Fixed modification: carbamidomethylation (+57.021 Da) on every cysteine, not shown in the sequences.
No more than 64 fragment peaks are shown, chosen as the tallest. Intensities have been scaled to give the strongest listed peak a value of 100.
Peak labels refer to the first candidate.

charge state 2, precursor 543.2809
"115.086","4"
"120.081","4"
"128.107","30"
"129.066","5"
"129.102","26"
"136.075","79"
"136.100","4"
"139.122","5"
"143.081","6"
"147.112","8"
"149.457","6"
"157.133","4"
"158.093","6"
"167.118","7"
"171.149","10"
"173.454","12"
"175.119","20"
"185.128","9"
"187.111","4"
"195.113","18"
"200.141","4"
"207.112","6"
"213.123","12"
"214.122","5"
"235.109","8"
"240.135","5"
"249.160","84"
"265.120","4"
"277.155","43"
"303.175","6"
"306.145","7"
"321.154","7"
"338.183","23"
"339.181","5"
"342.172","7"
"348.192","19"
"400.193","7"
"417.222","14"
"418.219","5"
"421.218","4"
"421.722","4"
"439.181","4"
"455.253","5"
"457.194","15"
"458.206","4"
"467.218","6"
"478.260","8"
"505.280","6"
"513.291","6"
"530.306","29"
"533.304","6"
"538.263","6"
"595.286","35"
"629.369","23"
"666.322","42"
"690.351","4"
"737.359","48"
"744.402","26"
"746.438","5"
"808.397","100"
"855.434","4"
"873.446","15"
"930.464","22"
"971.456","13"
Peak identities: y1 +R at 175.119, y2 +Q at 303.175, y3 +N at 417.222, y4 +I at 530.306, y5 +V at 629.369, y6 +D at 744.402, y7 +E at 873.446, y8 +G at 930.464, b2 +[Acetyl]-LG at 213.123, b3 +E at 342.172, b4 +D at 457.194, y1-NH3 at 158.093, y3-NH3 at 400.193, y7-H2O at 855.434, b2-H2O at 195.113, b4-H2O at 439.181, a1 at 128.107, a2 at 185.128
What it could be: {"[Acetyl]-LGEDVINQR": "85%"}
Modifications: acetylation on the N-terminus
Elemental formula: C45H76N14O17
Theoretical neutral mass: 1084.5513 Da
Error: -3.7 ppm
Cleavages seen: 8 of 8
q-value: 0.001
From protein: FAD dependent oxidoreductase (fixC, D5REM2)
Protein positions: 192-200
Measured neutral mass: 1084.547 Da
Residues the ladder does not order: none

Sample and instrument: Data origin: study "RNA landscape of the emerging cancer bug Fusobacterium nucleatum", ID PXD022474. Sample organism: Fusobacterium nucleatum subsp. nucleatum ATCC 23726. Recorded for this sample: strain: ATCC 23726. Proteins were subjected to digestion with trypsin. These are HCD spectra acquired on Orbitrap Fusion.